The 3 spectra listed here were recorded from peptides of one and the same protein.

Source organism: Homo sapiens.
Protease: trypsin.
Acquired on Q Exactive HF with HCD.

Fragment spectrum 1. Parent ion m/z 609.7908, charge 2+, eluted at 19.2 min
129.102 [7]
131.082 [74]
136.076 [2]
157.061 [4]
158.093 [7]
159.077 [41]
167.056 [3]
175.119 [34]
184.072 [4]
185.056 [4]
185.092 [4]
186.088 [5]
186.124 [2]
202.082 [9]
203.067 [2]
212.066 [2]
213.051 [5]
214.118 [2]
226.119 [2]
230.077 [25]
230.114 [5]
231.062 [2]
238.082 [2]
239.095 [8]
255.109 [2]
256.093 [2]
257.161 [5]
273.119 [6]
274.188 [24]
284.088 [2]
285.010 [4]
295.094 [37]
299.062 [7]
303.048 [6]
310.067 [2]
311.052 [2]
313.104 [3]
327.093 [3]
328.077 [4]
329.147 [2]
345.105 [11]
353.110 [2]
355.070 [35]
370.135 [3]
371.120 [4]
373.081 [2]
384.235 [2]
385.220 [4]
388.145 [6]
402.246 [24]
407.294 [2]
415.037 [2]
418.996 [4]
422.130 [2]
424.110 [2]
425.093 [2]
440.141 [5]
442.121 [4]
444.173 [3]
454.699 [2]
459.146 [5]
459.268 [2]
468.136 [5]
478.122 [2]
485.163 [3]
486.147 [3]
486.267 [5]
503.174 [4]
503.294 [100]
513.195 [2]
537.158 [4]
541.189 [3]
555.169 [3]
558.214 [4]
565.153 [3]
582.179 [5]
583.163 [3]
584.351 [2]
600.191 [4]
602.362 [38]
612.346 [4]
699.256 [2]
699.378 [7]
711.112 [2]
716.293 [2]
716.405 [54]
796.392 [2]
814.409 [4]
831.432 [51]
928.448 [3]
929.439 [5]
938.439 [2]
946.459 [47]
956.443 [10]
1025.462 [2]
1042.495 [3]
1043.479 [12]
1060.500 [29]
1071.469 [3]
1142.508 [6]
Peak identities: y1 (175.119), y2 (274.188), y3 (402.246), y4 (503.294), y5 (602.362), y6 (716.405), y7 (831.432), y8 (946.459), y9 (1060.500), b2 (159.077), b3 (273.119), b4 (388.145), b5 (503.174), y1-NH3 (158.093), y2-NH3 (257.161), y3-H2O (384.235), y3-NH3 (385.220), y4-NH3 (486.267), y5-H2O (584.351), y6-NH3 (699.378), y7-NH3 (814.409), y8-H2O (928.448), y8-NH3 (929.439), y9-H2O (1042.495), y9-NH3 (1043.479), b3-H2O (255.109), b3-NH3 (256.093), b4-H2O (370.135), b4-NH3 (371.120), b5-H2O (485.163), b5-NH3 (486.147), b6-NH3 (600.191), b7-NH3 (699.256), a2 (131.082), AN internal (186.088), NV-CO internal (186.124), ND-CO internal (202.082), DD-CO internal (203.067), NV internal (214.118), ND internal (230.077), TQ internal (230.114), DD internal (231.062), DNV internal (329.147), NDD internal (345.105), DDNV internal (444.173), NDDN internal (459.146)
Leading candidate: SANDDNVTQVR
Confidence: confident

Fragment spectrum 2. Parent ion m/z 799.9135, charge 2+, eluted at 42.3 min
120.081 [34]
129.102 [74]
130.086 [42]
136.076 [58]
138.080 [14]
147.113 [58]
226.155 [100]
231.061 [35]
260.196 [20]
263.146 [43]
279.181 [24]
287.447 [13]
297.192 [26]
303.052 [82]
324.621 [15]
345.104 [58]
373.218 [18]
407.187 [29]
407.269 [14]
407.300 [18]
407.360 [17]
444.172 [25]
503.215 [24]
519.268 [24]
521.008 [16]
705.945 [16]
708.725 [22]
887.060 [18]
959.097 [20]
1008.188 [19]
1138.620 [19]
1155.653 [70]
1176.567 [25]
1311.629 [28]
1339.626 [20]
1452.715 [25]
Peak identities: y1 (147.113), y2 (260.196), y9 (1155.653), b2 (231.061), b3 (345.104), b4 (444.172), b10 (1176.567), b11 (1339.626), b12 (1452.715), y1-H2O (129.102), y1-NH3 (130.086), y9-NH3 (1138.620), a11 (1311.629), imm. F (120.081), imm. Y (136.076)
Leading candidate: DDNVTQVRTFYLK
Confidence: confident

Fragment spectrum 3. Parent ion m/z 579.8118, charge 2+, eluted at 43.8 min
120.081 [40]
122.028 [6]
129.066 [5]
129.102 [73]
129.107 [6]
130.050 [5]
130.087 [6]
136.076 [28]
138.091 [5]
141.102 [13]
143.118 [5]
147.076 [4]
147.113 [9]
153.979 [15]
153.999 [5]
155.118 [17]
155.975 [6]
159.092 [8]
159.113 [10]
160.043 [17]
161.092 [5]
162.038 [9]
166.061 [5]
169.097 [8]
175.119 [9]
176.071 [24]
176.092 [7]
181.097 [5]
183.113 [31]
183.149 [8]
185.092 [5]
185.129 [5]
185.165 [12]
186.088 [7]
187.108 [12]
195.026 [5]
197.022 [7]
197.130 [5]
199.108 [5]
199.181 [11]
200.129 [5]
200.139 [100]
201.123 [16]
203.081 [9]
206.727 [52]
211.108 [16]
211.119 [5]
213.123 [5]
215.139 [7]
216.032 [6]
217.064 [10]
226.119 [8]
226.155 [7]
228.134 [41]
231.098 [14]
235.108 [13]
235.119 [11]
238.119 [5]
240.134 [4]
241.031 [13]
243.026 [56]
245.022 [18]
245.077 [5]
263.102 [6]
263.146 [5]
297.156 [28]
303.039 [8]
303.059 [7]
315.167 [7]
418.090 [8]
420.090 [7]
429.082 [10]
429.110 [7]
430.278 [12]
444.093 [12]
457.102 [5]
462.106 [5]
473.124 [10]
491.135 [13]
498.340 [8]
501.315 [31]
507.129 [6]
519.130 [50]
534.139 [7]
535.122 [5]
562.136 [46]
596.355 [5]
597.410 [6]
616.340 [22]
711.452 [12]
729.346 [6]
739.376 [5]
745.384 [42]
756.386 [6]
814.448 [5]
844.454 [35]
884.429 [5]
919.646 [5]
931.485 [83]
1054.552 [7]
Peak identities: y4 (430.278), y5 (501.315), y6 (616.340), y7 (745.384), y8 (844.454), y9 (931.485), b2 (228.134), b3 (315.167), b7 (729.346), y2-H2O (185.129), b2-NH3 (211.108), b3-H2O (297.156), a2 (200.139)
Leading candidate: NLSVEDAARLA
Confidence: confident

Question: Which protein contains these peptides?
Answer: Catalase (CAT, P00432, Bos taurus).

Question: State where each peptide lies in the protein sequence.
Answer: NLSVEDAARLA (244-254), SANDDNVTQVR (434-444), DDNVTQVRTFYLK (437-449).

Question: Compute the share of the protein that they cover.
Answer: 27 of its 527 residues (5%).